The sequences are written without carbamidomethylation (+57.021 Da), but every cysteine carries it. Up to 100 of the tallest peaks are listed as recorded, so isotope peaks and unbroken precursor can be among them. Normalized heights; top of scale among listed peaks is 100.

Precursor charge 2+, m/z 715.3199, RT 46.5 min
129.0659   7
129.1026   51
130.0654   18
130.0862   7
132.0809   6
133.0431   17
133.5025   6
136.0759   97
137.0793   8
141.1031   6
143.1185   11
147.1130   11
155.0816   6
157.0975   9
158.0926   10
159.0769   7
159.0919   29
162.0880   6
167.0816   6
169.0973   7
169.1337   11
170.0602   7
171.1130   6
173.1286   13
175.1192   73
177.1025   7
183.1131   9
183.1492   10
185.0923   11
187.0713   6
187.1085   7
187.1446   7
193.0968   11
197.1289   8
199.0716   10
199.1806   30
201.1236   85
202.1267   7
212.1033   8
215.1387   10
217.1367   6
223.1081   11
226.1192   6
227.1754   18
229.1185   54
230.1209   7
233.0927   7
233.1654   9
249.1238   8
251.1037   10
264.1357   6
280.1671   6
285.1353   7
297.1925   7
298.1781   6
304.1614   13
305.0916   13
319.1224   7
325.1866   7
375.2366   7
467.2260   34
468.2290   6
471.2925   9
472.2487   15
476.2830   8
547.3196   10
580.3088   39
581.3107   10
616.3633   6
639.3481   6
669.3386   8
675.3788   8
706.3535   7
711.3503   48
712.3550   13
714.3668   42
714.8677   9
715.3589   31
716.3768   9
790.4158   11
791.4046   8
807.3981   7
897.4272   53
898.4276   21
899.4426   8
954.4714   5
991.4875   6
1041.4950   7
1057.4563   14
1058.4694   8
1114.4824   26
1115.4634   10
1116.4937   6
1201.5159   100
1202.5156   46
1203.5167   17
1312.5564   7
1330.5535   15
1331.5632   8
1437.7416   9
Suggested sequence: VESGCWMLYER
Match probability: 0.50
Lower-ranked matches: VESGCWMIYER - 0.50
I/L variants: identical fragment masses.
Explained peaks (best match): 175.1192 y1 +R | 304.1614 y2 +E | 467.2260 y3 +Y | 580.3088 y4 +L | 711.3503 y5 +M | 897.4272 y6 +W | 1057.4563 y7 +C | 1114.4824 y8 +G | 1201.5159 y9 +S | 1330.5535 y10 +E | 229.1185 b2 +VE | 158.0926 y1-NH3 | 1312.5564 y10-H2O | 201.1236 a2 | 305.0916 int. SGC | 133.0431 imm C(cam) | 136.0759 imm Y | 159.0919 imm W | 137.0793 imm Y iso1 | 202.1267 a2 iso1 | 230.1209 b2 iso1 | 468.2290 y3 iso1 | 581.3107 y4 iso1 | 712.3550 y5 iso1 | 898.4276 y6 iso1 | 1202.5156 y9 iso1 | 1203.5167 y9 iso2 | 1331.5632 y10 iso1

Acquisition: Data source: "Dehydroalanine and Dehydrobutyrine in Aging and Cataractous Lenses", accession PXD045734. This one is from Homo sapiens. Protein cleavage by trypsin. Instrument: Q Exactive; fragmentation: HCD.